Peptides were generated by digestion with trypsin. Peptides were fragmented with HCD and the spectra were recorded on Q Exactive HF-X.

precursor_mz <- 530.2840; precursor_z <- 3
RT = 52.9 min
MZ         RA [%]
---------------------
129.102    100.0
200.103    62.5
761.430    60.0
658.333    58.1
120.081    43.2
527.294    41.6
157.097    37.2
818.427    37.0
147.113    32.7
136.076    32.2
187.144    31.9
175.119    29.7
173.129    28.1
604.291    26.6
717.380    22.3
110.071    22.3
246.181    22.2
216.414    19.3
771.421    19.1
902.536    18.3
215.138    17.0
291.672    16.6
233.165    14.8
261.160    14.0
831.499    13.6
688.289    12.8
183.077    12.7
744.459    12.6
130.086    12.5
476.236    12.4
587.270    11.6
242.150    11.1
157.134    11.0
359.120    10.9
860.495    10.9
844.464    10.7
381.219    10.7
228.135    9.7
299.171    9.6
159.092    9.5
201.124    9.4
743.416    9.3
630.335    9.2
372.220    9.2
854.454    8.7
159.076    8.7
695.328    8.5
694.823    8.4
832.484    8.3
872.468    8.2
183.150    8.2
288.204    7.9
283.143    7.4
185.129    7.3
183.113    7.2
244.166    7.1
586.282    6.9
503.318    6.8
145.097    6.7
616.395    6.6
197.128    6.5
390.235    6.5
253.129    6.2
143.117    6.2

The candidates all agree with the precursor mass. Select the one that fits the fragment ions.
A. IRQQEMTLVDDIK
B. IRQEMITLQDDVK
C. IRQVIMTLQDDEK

Candidate B.

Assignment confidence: confident
Peak identities: 147.113 y1 | 246.181 y2 | 476.236 y4 | 604.291 y5 | 717.380 y6 | 818.427 y7 | 527.294 b4 | 658.333 b5 | 771.421 b6 | 872.468 b7 | 129.102 y1-H2O | 130.086 y1-NH3 | 586.282 y5-H2O | 587.270 y5-NH3 | 854.454 b7-H2O | 359.120 QDD internal